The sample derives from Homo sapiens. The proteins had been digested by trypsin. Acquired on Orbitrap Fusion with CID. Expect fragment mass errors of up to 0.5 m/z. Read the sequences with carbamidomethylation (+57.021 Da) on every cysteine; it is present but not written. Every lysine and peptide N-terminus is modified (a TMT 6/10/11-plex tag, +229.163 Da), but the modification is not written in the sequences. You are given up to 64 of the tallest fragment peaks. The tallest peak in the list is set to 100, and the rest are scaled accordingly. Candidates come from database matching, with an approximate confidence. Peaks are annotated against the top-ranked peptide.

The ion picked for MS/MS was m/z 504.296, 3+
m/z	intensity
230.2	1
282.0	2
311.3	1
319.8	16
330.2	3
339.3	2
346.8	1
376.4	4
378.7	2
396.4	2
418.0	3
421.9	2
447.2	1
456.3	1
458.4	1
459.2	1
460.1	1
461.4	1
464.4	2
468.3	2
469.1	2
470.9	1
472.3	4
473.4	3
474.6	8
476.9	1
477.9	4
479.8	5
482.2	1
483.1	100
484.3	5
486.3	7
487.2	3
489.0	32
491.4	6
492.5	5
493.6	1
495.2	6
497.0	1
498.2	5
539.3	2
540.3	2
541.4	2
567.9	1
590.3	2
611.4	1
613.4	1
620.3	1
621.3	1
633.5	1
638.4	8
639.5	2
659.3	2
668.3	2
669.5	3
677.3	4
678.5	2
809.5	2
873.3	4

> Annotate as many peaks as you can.
541.4 y4; 638.4 y5; 319.8 y5^2; 418.0 y7^2; 677.3 b4; 659.3 b4-H2O; 639.5 y5 M+1; 678.5 b4 M+1

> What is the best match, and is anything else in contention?
M(ox)NVSPVPPLRR
Conf.: 99%

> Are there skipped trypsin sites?
Yes: after R10 (1 in all).

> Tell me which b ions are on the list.
b4.

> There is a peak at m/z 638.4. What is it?
m/z 638.4 is y5: the last 5 residues (PPLRR), charge 1+.